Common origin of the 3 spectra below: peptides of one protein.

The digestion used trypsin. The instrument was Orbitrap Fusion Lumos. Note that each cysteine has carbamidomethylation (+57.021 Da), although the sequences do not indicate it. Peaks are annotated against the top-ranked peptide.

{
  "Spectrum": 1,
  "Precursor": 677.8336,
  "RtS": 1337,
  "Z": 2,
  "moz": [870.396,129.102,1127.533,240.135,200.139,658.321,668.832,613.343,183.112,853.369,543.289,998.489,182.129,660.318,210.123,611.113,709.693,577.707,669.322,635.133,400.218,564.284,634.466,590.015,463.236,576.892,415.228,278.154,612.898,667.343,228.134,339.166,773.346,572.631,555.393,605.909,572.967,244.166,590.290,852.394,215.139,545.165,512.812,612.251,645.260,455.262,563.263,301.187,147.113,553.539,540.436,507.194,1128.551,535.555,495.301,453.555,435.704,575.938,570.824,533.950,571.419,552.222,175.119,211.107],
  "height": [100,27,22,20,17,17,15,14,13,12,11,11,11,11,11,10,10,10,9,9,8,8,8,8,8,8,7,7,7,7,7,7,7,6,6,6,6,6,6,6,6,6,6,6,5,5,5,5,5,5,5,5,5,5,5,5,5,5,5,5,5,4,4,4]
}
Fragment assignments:
129.102  y1-H2O
147.113  y1
200.139  a2
210.123  b2-H2O
211.107  b2-NH3
228.134  b2
244.166  y2
301.187  y3
339.166  b3-H2O
415.228  y4
435.704  y8^2
543.289  y5
658.321  y6
668.832  p-H2O^2
669.322  p-NH3^2
773.346  y7
852.394  y8-H2O
853.369  y8-NH3
870.396  y8
998.489  y9
1127.533  y10
Proposed peptides:
- QVEKPDDQNGPK (0.99)

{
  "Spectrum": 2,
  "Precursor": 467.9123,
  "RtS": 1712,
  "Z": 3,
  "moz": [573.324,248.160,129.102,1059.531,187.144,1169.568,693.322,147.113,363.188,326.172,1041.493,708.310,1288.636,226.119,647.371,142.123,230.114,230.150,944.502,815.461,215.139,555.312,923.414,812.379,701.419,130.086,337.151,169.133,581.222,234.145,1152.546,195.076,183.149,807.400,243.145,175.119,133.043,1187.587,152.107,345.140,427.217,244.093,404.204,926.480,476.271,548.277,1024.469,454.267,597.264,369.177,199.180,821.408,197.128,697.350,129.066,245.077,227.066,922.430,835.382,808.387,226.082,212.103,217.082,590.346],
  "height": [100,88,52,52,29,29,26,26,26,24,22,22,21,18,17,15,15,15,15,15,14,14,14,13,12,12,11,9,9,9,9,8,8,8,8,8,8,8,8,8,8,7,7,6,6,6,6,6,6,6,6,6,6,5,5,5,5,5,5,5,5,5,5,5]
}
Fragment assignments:
129.102  y1-H2O
130.086  y1-NH3
147.113  y1
187.144  a2
197.128  b2-H2O
212.103  internal TQ-H2O
215.139  b2
217.082  internal DT
227.066  internal DE-H2O
230.114  internal TQ
230.150  y2-H2O
243.145  internal NK
244.093  internal QD
245.077  internal DE
248.160  y2
326.172  b3-NH3
345.140  internal TQD
363.188  y3
427.217  internal PIDT
454.267  internal KPID
476.271  y4
555.312  y5-H2O
573.324  y5
701.419  y6
812.379  b7-NH3
815.461  y7
944.502  y8
1059.531  y9
1169.568  y10-H2O
1187.587  y10
1288.636  y11
Proposed peptides:
- LTQDENKPIDTK (0.99)

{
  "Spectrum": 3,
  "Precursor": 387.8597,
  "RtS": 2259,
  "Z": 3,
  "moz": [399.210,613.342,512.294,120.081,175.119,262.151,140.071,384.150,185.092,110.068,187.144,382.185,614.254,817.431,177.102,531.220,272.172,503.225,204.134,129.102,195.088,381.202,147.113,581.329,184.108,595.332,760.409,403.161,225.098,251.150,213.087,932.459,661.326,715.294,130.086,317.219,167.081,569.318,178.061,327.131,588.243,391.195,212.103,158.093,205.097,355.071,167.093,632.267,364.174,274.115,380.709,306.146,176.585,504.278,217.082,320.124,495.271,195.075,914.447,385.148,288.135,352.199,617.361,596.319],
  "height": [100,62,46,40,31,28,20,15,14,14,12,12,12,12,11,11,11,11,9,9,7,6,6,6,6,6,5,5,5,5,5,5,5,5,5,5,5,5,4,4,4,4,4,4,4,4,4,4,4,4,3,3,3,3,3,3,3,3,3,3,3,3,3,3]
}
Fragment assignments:
120.081  imm(F)
158.093  y1-NH3
175.119  y1
177.102  internal GF-CO
205.097  internal GF
212.103  b2-H2O
213.087  b2-NH3
217.082  internal TD
225.098  internal HS
251.150  internal IH
262.151  y2
288.135  internal GFT-H2O
306.146  internal GFT
320.124  internal DGF
327.131  b3-H2O
352.199  internal TIH
380.709  y6^2
381.202  y3-H2O
382.185  p-NH3^3
384.150  b4-H2O
399.210  y3
495.271  y4-NH3
512.294  y4
531.220  b5-H2O
595.332  y5-H2O
596.319  y5-NH3
613.342  y5
632.267  b6-H2O
760.409  y6
817.431  y7
914.447  y8-H2O
932.459  y8
Proposed peptides:
- QTDGFTIHSR (0.99)

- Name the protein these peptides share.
  Radial spoke head protein 9 homolog (g.28612, A0A1B6FI50, Cuerna arida).

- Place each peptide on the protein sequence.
  QVEKPDDQNGPK (196-207), LTQDENKPIDTK (208-219), QTDGFTIHSR (258-267).

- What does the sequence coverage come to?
  34 of 422 residues; coverage 8%.